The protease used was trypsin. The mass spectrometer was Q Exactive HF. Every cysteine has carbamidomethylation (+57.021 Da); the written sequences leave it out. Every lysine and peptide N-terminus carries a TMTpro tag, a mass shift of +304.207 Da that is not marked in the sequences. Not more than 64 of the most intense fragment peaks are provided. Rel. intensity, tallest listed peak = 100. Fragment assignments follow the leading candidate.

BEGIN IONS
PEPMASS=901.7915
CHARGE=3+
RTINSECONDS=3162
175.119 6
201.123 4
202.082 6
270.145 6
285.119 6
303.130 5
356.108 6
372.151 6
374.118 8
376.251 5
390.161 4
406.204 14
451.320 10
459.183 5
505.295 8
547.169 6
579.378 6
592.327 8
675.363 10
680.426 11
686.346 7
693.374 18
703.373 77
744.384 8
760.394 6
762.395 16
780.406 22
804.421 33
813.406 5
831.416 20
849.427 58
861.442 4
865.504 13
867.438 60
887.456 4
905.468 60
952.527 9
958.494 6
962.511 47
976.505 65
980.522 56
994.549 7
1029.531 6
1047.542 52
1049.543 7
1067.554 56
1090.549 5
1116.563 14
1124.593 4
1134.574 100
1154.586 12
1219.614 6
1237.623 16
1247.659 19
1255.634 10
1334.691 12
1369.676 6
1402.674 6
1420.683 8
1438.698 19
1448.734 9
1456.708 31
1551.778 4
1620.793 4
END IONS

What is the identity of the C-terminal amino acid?
Residue: arginine (R).

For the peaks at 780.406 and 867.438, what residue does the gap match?
Spacing 87.032 -> serine (S), residue mass 87.032.

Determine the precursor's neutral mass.
Applying (m/z − 1.00728) × 3 yields 2702.353 Da.

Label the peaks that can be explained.
175.119 -> y1, 201.123 -> internal SI, 202.082 -> internal NS, 285.119 -> internal STN-H2O, 303.130 -> internal STN, 376.251 -> b1, 390.161 -> internal SSTN, 406.204 -> y4, 505.295 -> b2, 592.327 -> b3, 675.363 -> b4-H2O, 686.346 -> y7-NH3, 693.374 -> b4, 703.373 -> y7, 762.395 -> b5-H2O, 780.406 -> b5, 804.421 -> y8, 849.427 -> b6-H2O, 867.438 -> b6, 887.456 -> y9-H2O, 905.468 -> y9, 952.527 -> a7, 958.494 -> y10-H2O, 962.511 -> b7-H2O, 976.505 -> y10, 980.522 -> b7, 1029.531 -> y11-H2O, 1047.542 -> y11, 1049.543 -> b8-H2O, 1067.554 -> b8, 1116.563 -> y12-H2O, 1134.574 -> y12, 1154.586 -> b9, 1237.623 -> b10-H2O, 1247.659 -> y13, 1255.634 -> b10, 1334.691 -> y14, 1369.676 -> b11, 1438.698 -> b12-H2O, 1448.734 -> y15, 1456.708 -> b12, 1551.778 -> b13-H2O

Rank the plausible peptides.
AESTSSISSTNSLSAATTPTVGSSR (99%)

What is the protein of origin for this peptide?
SH3-containing GRB2-like protein 3-interacting protein 1 (RGD1564957_predicted, A6JRR5), residues 269 to 293 (shared; other genes: 1).